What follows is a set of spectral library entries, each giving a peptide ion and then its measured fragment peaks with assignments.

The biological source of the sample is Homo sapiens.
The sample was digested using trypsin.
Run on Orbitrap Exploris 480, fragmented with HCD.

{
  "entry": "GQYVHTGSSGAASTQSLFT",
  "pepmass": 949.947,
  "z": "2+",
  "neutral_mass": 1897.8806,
  "Mz": [111.271, 120.081, 136.076, 170.208, 171.077, 171.094, 173.129, 186.088, 198.088, 201.124, 212.104, 230.114, 233.165, 249.125, 267.135, 299.136, 317.144, 329.181, 349.151, 362.208, 449.240, 523.239, 529.251, 557.277, 558.758, 585.279, 586.275, 593.279, 623.279, 643.306, 644.293, 669.314, 686.336, 743.334, 751.840, 830.399, 861.387, 879.456, 900.401, 932.446, 974.419, 1045.472, 1116.516, 1117.524, 1126.068, 1185.543, 1186.522, 1203.524, 1204.538, 1433.682, 1539.743],
  "rel": [109, 999, 220, 111, 170, 114, 190, 248, 258, 229, 216, 260, 151, 273, 724, 339, 155, 144, 351, 133, 147, 224, 132, 152, 153, 216, 154, 161, 151, 181, 139, 414, 164, 189, 203, 154, 171, 185, 161, 148, 209, 495, 620, 625, 180, 257, 327, 275, 294, 150, 176],
  "ann": ["", "imm(F)", "imm(Y)", "", "", "", "int(SL-CO)", "b(2)", "", "int(SL)", "int(TQ-H2O)", "int(TQ)", "", "y(2)-H2O", "y(2)", "int(STQ-H2O)", "int(STQ)", "int(QSL)", "b(3)", "y(3)-H2O", "y(4)-H2O", "b(11)++", "", "", "b(12)++", "b(5)", "", "", "", "", "b(14)-NH3++", "", "b(6)", "", "b(16)-NH3++", "", "", "", "", "", "", "b(11)", "b(12)", "b(12) isotope", "", "b(13)-H2O", "b(13)-NH3", "", "", "y(15)-H2O", ""]
}
Reliability: 0.99

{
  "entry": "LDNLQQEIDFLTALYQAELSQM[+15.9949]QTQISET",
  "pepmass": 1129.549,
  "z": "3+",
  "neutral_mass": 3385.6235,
  "Mz": [113.060, 120.066, 120.080, 136.075, 189.087, 213.087, 217.082, 230.114, 231.097, 242.150, 249.108, 276.101, 292.128, 312.158, 318.129, 336.139, 343.159, 428.252, 456.246, 459.224, 492.208, 567.281, 577.279, 584.303, 695.335, 698.853, 706.852, 707.365, 712.360, 715.856, 716.359, 733.275, 742.379, 742.875, 791.308, 809.322, 816.358, 821.370, 824.385, 829.407, 833.381, 834.374, 841.403, 849.355, 867.359, 885.370, 925.406, 937.459, 943.414, 954.472, 961.441, 1001.461, 1015.454, 1019.475, 1052.491, 1069.514, 1077.506, 1095.517, 1199.573, 1216.587, 1329.693, 1330.688, 1484.732, 1501.750],
  "rel": [190, 211, 271, 384, 556, 164, 999, 178, 594, 136, 152, 234, 305, 140, 590, 288, 371, 153, 200, 146, 124, 128, 140, 266, 167, 121, 516, 315, 173, 116, 196, 157, 515, 580, 395, 340, 166, 126, 255, 135, 152, 143, 329, 224, 516, 212, 290, 192, 413, 308, 171, 254, 124, 381, 127, 316, 166, 279, 190, 357, 125, 135, 131, 120],
  "ann": ["", "y(1)", "imm(F)", "imm(Y)", "", "", "", "", "y(2)-H2O", "", "y(2)", "", "", "", "y(3)-H2O", "y(3)", "b(3)", "a(4)", "b(4)", "", "int(YQAE)", "b(5)-NH3", "y(5)", "b(5)", "b(6)-NH3", "", "", "", "b(6)", "", "", "", "", "", "", "", "", "", "b(7)-NH3", "", "", "", "b(7)", "", "", "", "", "b(8)-NH3", "", "b(8)", "", "", "", "", "b(9)-NH3", "b(9)", "", "", "b(10)-NH3", "b(10)", "", "", "b(13)-NH3", "b(13)"]
}
Reliability: 0.99

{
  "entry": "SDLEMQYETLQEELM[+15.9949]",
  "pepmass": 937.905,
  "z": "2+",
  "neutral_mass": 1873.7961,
  "Mz": [110.071, 114.128, 120.080, 133.061, 136.076, 139.463, 166.053, 203.067, 215.138, 230.902, 234.015, 242.150, 243.134, 258.108, 259.094, 262.085, 279.137, 283.031, 316.151, 358.159, 369.138, 371.195, 390.171, 417.198, 427.192, 445.191, 483.215, 500.230, 519.204, 576.225, 584.264, 647.281, 665.283, 704.295, 867.352, 1064.445, 1470.755, 1471.790],
  "rel": [77, 117, 90, 68, 62, 61, 999, 85, 152, 60, 58, 78, 93, 66, 85, 77, 686, 61, 172, 85, 64, 86, 166, 64, 65, 183, 100, 86, 78, 111, 68, 76, 70, 93, 137, 71, 189, 115],
  "ann": ["", "", "", "", "imm(Y)", "", "y(1)", "b(2)", "y(2)-CH4SO", "", "", "int(LQ)", "int(LE)", "int(QE)", "int(EE)", "", "y(2)", "", "b(3)", "int(DLE)", "", "int(LQE)", "y(3)-H2O", "a(4)", "", "b(4)", "", "", "y(4)-H2O", "b(5)", "", "y(5)-H2O", "y(5)", "b(6)", "b(7)", "", "", ""]
}
Reliability: 0.99